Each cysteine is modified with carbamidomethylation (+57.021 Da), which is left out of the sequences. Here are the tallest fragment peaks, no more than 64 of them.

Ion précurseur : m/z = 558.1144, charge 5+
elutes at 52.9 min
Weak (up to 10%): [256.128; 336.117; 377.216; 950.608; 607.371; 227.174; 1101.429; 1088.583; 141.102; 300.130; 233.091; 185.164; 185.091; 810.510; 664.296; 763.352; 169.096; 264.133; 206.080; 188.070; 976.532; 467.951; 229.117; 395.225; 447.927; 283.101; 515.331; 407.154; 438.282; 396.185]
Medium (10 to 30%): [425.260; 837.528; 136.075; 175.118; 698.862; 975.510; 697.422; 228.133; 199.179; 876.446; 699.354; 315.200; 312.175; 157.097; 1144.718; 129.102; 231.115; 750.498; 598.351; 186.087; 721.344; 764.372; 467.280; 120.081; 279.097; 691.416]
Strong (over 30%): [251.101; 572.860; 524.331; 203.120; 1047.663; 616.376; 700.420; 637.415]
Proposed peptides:
#1 DYGALKDIVINANPASPPLSLLVLHR (firm, 99%)
Molecular formula: C127H208N34O36 | Error: -4.8 ppm | Cleavages seen: 19 of 25 | Measured neutral mass: 2785.536 Da
Fragment assignments:
y1 175.118
y2 312.175
y3 425.260
y4 524.331
y5 637.415
y6 750.498
y7 837.528
y8 950.608
y9 1047.663
y10 1144.718
y10++ 572.860
y11++ 616.376
y13++ 700.420
y13+++ 467.280
b2 279.097
b3 336.117
b4 407.154
b7 763.352
b8 876.446
b9 975.510
b10 1088.583
y9-H2O++ 515.331
y11-H2O++ 607.371
y13-H2O++ 691.416
a2 251.101
internal-PA-CO 141.102
internal-SP-CO 157.097
internal-PA 169.096
internal-SP 185.091
internal-NA 186.087
internal-LL-CO 199.179
internal-LL 227.174
internal-IN 228.133
internal-DI 229.117
internal-PAS 256.128
internal-NAN 300.130
internal-SPPL 395.225
imm(Y) 136.075

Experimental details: Species of origin: Homo sapiens. The proteins were cleaved with trypsin. Fragmentation by HCD.